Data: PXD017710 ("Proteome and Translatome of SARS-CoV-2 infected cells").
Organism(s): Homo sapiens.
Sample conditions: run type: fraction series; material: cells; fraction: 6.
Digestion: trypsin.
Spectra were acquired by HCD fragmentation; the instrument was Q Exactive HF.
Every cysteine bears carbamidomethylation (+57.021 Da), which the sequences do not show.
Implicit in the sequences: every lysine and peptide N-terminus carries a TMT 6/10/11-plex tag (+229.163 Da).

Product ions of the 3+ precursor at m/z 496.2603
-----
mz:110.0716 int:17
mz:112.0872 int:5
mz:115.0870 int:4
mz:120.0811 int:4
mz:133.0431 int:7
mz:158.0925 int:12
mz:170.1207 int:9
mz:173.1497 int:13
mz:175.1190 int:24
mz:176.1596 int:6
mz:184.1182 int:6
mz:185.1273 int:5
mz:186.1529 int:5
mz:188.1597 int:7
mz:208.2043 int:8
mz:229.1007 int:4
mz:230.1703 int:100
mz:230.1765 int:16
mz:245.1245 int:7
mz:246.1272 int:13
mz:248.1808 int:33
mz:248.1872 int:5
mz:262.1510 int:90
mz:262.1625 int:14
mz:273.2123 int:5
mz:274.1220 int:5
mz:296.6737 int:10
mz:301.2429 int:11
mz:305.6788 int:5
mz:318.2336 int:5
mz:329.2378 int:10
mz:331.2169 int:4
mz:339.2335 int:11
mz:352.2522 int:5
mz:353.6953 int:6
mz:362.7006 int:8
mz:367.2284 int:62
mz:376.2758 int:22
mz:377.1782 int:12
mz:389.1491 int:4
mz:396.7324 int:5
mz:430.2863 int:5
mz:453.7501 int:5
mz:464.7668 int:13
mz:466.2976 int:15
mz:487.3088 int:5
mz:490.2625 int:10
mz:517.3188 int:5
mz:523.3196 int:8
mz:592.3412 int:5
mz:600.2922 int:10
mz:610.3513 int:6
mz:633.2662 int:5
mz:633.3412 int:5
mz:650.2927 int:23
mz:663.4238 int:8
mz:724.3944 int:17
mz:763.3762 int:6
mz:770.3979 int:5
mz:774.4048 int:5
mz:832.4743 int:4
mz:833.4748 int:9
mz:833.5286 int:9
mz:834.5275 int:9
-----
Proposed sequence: HVGSNLCLDSR
Probability: 99%
Competing matches: none close
Formula: C58[13C]4H104N19[15N]O20S; Error: +2.0 ppm; Intensity explained: 65%; Backbone bonds with an ion: 10 of 10; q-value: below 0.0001; From protein: Polypeptide N-acetylgalactosaminyltransferase 2 (GALNT2, Q10471); Precursor neutral mass: 1485.759 Da; Residues the ladder does not order: none
Assignments:
ion	m/z
intact tag	230.17
y2	262.15
b1	367.23
y1	175.12
y5	650.29
imm(H)	110.07
b5	724.39
b2	466.30
b3^2	262.16
int LC-CO	246.13
y3	377.18
y1-NH3	158.09
a1	339.23
b4-H2O^2	296.67
y4	490.26
b5^2	362.70
b3	523.32
y2-NH3	245.12
imm(C(cam))	133.04
b1^2	184.12
b4	610.35
y6	763.38
b5-H2O^2	353.70
b4^2	305.68
int LC	274.12
y5-NH3	633.27
imm(R-NH3)	112.09
b4-H2O	592.34
int CLD	389.15